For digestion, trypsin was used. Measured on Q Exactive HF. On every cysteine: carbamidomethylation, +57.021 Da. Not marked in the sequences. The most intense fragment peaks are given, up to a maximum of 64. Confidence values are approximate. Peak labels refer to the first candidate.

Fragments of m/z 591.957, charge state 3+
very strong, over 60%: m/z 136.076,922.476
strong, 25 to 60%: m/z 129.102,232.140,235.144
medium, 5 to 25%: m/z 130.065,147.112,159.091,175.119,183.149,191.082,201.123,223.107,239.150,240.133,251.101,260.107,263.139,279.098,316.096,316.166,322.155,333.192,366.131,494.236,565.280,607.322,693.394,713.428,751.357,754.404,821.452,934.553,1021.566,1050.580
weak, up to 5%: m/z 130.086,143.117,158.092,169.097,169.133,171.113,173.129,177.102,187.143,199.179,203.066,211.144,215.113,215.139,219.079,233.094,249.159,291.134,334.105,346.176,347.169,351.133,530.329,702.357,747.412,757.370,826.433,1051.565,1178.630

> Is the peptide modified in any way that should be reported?
No, there is none to report.

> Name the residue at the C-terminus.
Residue: arginine (R).

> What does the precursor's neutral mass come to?
1772.849 Da, which is the difference m/z − 1.00728 multiplied by 3.

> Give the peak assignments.
y1 175.119; y2 232.140; y3 347.169; y4 494.236; y5 607.322; y8 922.476; y9 1050.580; y10 1178.630; b2 263.139; y1-NH3 158.092; y2-NH3 215.113; a2 235.144; int(PA) 169.097; int(DS) 203.066; int(SM) 219.079; int(YD-CO) 251.101; int(MQ) 260.107; int(YD) 279.098; int(DSM-H2O) 316.096; int(PAF) 316.166; int(DSM) 334.105; int(YDS) 366.131; imm Y 136.076

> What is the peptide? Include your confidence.
VYDSMQKPAFIFDGR
Confidence in the match: 99%

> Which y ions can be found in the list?
y1, y2, y3, y4, y5, y8, y9 and y10.

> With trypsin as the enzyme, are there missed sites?
Zero missed sites.